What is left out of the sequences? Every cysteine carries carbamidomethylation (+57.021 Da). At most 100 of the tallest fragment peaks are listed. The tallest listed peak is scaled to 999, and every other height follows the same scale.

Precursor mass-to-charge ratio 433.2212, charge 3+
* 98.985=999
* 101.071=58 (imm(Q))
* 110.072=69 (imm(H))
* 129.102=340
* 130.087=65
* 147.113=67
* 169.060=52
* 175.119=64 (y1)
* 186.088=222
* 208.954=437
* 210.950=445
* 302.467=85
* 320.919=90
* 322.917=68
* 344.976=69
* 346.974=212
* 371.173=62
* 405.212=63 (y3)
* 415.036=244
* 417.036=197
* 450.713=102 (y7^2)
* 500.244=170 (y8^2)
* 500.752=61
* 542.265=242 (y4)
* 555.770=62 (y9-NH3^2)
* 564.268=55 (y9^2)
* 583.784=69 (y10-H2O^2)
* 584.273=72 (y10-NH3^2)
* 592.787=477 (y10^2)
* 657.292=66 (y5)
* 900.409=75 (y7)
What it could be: {"LGQVDKDHTER": "99%"}
Modifications: none; Calculated monoisotopic mass: 1296.6422 Da; Explained intensity: 31%; Bond coverage: 8 of 10; Protein's organism: Nasonia vitripennis; Measured neutral mass: 1296.642 Da; Residues the ladder does not order: D5-K6, T9-E10

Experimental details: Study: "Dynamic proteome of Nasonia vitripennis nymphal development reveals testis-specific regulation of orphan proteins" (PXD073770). The biological material was derived from Nasonia vitripennis. The enzyme used for digestion was trypsin. Recorded on Q Exactive HF.